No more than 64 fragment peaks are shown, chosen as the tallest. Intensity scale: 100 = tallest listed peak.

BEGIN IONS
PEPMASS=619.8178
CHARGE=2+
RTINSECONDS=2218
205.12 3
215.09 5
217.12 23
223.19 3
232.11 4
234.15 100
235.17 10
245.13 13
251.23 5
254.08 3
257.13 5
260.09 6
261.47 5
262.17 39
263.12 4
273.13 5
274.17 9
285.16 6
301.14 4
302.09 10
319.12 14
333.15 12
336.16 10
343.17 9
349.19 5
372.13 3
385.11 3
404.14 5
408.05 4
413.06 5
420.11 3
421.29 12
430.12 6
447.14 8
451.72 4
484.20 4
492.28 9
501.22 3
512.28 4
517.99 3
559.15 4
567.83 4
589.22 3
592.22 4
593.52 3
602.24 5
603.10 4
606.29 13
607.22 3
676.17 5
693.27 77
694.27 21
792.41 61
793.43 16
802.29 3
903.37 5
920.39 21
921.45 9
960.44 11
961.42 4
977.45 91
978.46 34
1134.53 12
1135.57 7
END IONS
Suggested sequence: NFGQVSNAFVR
Probability correct: 0.99
Formula: C55H83N17O16
Calculated monoisotopic mass: 1237.6204 Da
Precursor mass error: +0.5 ppm
Share of listed intensity explained: 75%
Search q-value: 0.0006
Observed mass: 1237.621 Da
Specificity: one end was not made by the enzyme
Residues whose order the peaks leave open: N1-F2, V10-R11
Peak identities: 274.17 y2; 421.29 y3; 492.28 y4; 606.29 y5; 693.27 y6; 792.41 y7; 920.39 y8; 977.45 y9; 262.17 b2; 319.12 b3; 447.14 b4; 257.13 y2-NH3; 404.14 y3-NH3; 589.22 y5-NH3; 903.37 y8-NH3; 960.44 y9-NH3; 245.13 b2-NH3; 301.14 b3-H2O; 302.09 b3-NH3; 430.12 b4-NH3; 234.15 a2; 607.22 y5 isotope; 694.27 y6 isotope; 793.43 y7 isotope; 921.45 y8 isotope; 961.42 y9-NH3 isotope; 978.46 y9 isotope

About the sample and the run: The sample material stems from Bacillus subtilis subsp. subtilis NCIB 3610 = ATCC 6051 = DSM 10. Sample conditions: strain: NCIB 3610; material: pellicle biofilm cells; time: 28 h. The digesting enzyme was trypsin. Fragmentation = HCD. Fragment m/z values are accurate only to about 0.5.